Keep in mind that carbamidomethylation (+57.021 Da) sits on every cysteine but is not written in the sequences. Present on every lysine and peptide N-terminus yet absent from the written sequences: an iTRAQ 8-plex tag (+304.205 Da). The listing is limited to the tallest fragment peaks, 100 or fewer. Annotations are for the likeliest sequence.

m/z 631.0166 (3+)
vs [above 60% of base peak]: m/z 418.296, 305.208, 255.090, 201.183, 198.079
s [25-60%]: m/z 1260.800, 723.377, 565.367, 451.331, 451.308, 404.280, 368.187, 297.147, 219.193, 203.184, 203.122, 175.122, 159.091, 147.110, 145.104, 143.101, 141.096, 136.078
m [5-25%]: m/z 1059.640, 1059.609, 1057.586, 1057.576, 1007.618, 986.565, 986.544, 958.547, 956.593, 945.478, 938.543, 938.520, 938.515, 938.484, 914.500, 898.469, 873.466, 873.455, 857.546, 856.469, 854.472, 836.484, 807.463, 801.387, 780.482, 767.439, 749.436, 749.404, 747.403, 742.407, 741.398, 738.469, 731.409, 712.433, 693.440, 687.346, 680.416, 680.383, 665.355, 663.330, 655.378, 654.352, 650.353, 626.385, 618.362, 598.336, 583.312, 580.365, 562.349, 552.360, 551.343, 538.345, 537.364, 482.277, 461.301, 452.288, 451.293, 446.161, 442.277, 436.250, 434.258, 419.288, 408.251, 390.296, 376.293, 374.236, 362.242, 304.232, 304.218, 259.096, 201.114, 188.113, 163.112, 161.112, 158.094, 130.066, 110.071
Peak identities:
305.208 cleaved tag
408.251 a1
436.250 b1
451.308 y1
552.360 y2
583.312 b2
654.352 b3
723.377 b4-H2O
741.398 b4
854.472 b5
938.515 y6
Plausible peptides:
1. MFASLVPDSSTK: 0.90
Modified residues: only the fixed ones
Formula: C70[13C]14H139N19[15N]2O25S
Matched intensity: 12%
Observed mass: 1890.028 Da

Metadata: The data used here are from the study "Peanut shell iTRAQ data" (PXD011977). Material from Arachis hypogaea was analysed. Experimental condition: run type: fraction series; material: shell; extract: high-pH reversed-phase peptide fraction; itraq channels: mixed treatment conditions. The digestion used trypsin. For these measurements the instrument was TripleTOF 5600.